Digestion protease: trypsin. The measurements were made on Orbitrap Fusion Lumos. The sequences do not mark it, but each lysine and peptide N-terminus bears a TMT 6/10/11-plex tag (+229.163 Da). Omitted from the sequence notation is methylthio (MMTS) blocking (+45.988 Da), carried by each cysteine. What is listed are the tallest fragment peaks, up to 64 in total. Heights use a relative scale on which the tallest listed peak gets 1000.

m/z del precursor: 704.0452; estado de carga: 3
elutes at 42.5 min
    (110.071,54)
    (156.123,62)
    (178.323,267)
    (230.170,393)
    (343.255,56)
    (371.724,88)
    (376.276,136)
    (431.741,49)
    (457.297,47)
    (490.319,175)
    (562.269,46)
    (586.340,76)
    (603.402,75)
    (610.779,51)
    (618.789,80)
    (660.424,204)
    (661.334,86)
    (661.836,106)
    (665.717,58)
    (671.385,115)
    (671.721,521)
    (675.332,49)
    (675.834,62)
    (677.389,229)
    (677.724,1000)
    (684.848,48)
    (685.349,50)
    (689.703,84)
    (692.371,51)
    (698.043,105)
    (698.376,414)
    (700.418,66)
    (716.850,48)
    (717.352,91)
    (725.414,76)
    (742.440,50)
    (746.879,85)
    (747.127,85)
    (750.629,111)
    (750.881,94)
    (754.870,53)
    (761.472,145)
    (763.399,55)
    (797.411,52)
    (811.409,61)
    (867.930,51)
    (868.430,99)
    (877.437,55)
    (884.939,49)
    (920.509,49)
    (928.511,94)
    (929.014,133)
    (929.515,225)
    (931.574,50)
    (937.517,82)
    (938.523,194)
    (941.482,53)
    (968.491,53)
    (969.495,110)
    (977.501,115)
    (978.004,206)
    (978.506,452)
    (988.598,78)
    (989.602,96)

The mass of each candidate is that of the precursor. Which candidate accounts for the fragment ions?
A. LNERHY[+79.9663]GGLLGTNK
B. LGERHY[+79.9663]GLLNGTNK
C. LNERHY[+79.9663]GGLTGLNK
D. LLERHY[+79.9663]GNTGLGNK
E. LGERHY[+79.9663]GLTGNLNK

(C)
Per candidate, the matched b and y ions number 14 for A, 5 for B, 16 for C, 5 for D and 6 for E.

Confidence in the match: 99%
Annotation: 110.071: Imm-H | 230.170: cleaved tag | 343.255: b1 | 371.724: b4(2+) | 376.276: y1 | 431.741: b5-17(2+) | 457.297: b2 | 490.319: y2 | 586.340: b3 | 603.402: y3 | 618.789: b8(2+) | 660.424: y4 | 671.385: p-98(3+) | 675.332: b9(2+) | 675.834: b9(2+) isotope | 684.848: y10(2+) | 685.349: y10(2+) isotope | 698.043: p-18(3+) | 698.376: p-17(3+) | 716.850: b10-18(2+) | 725.414: b4-17 | 742.440: b4 | 761.472: y5 | 867.930: b13(2+) | 868.430: b13(2+) isotope | 931.574: y7 | 988.598: y8 | 989.602: y8 isotope